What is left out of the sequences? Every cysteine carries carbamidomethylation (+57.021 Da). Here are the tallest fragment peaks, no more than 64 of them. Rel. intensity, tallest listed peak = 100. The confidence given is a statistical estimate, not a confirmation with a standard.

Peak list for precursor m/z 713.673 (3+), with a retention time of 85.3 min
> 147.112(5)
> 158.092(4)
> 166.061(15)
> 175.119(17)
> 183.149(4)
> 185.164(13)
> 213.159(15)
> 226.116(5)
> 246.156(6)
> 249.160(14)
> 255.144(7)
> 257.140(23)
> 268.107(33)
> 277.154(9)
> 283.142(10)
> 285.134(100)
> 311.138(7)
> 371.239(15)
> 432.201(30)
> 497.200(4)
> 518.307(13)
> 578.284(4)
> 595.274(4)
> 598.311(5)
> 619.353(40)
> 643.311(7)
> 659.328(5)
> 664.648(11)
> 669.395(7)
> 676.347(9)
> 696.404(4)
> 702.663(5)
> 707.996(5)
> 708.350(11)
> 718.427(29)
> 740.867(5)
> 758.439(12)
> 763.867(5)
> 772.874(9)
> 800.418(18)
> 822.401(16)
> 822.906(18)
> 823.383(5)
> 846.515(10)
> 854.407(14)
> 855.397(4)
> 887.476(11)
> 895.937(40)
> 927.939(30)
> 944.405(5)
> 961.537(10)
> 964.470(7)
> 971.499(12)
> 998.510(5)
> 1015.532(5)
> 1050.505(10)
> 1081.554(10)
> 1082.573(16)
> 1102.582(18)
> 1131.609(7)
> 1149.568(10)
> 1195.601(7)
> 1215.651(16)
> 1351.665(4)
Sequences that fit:
* FHFYEGYSM(ox)DKVTFPVR | high
Theoretical neutral mass: 2137.9931 Da; Share of listed intensity explained: 60%; Protein: Purine nucleoside phosphorylase (BATR1942_10025, A0ABN3ZAJ5); Taxon: Bacillus atrophaeus; Observed mass: 2137.997 Da
Ion assignments: 158.092 y1-17, 175.119 y1, 257.140 a2, 283.142 internal FY-28, 285.134 b2, 311.138 internal FY, 371.239 y3, 432.201 b3, 497.200 internal FYEG, 518.307 y4, 595.274 b4, 598.311 y10^2+, 619.353 y5, 664.648 y16^3+, 707.996 prec-17^3+, 708.350 y12^2+, 718.427 y6, 763.867 y13-18^2+, 772.874 y13^2+, 822.401 y14-64^2+, 822.906 y14-64^2+ isotope, 846.515 y7, 854.407 y14^2+, 895.937 y15-64^2+, 927.939 y15^2+, 944.405 b7, 961.537 y8, 1131.609 y10-64, 1195.601 y10

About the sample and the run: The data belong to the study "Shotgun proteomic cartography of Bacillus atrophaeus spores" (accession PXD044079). This sample is of Bacillus atrophaeus ATCC 9372 origin. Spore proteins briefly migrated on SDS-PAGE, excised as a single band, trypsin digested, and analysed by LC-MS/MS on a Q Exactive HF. Digest: trypsin. MS used: Q Exactive HF.